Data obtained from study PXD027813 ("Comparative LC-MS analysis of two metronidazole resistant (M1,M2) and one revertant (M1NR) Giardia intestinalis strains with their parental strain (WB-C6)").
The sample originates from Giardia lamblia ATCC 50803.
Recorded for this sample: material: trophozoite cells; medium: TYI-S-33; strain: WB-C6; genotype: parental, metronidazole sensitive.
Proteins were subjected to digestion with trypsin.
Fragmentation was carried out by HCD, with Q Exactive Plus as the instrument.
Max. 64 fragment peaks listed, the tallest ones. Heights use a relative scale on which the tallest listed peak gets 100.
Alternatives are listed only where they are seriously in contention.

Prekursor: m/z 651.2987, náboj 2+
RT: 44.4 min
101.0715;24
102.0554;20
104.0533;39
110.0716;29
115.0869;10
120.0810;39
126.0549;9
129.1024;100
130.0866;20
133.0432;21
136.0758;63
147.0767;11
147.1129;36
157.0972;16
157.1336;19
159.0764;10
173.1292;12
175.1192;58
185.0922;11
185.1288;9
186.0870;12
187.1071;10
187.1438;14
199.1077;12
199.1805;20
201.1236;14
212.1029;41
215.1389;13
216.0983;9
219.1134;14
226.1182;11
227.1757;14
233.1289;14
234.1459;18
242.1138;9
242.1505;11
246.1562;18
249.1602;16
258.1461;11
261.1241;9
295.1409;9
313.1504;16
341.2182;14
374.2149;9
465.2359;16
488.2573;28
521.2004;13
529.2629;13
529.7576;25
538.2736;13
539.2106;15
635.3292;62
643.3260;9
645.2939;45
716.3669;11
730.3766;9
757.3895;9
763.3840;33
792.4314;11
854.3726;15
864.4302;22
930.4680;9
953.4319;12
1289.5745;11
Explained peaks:
y5 635.3292
y1 175.1192
imm F 120.0810
y6 763.3840
y4 488.2573
y9-NH3²⁺ 529.7576
imm Q 101.0715
y7 864.4302
y2 246.1562
int PNT 313.1504
b5 539.2106
b5-H2O 521.2004
y9²⁺ 538.2736
y9-H2O²⁺ 529.2629
int PNT-H2O 295.1409
y3 374.2149
Best match: (pyro)-QDPNTQFNQAR
Confidence: secure
Modified residues: cyclisation to pyroglutamate on the N-terminus | Chemical formula: C54H80N18O20 | Calculated monoisotopic mass: 1300.5796 Da | Precursor error: +2.5 ppm | Bonds covered: 8 of 10 | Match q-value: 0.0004 | Protein match: AP complex subunit beta (GL50803_0021423, A8B9U8) | Residues: 943-953 | Order not fixed by the main ion series: Q1-D2, P3-N4